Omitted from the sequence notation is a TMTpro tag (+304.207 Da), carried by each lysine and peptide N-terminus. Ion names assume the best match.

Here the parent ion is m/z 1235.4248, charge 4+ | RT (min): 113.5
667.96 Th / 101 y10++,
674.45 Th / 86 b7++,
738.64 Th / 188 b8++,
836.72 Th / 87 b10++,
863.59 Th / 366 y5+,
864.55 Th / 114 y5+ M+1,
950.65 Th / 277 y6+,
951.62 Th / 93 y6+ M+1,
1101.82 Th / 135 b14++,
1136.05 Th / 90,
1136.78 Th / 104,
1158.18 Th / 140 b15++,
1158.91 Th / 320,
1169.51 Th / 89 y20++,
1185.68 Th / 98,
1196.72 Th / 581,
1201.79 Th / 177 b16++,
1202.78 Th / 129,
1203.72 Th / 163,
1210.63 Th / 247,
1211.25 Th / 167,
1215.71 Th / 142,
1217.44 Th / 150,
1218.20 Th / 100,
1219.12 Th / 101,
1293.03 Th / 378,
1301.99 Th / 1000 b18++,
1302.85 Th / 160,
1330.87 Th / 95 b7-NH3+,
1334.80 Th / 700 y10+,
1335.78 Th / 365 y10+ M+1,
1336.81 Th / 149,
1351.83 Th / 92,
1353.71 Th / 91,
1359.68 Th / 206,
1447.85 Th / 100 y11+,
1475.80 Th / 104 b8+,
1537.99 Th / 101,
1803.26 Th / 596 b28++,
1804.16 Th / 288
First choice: SKPSEPIQPVNTWEISSLPSSTVTSETLPSSLSPSVEK
Confidence: probable
PTMs: only the fixed ones
Elemental formula: C200[13C]21H360N46[15N]6O73
Monoisotopic mass: 4937.6583 Da
Bond coverage: 11 of 37
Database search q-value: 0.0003
Protein match: Disks large homolog 1 (DLG1, Q12959)
Position in protein: 70-107
Taxon: Homo sapiens
Observed mass: 4937.670 Da

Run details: The sample is from Homo sapiens. Conditions of this sample: strain: HEK293T; material: cultured cells; extract: AHA-labelled newly synthesized proteins, streptavidin enrichment. Protease: trypsin. Run on Orbitrap Fusion Lumos, fragmented with CID. Expect fragment mass errors of up to 0.5 m/z.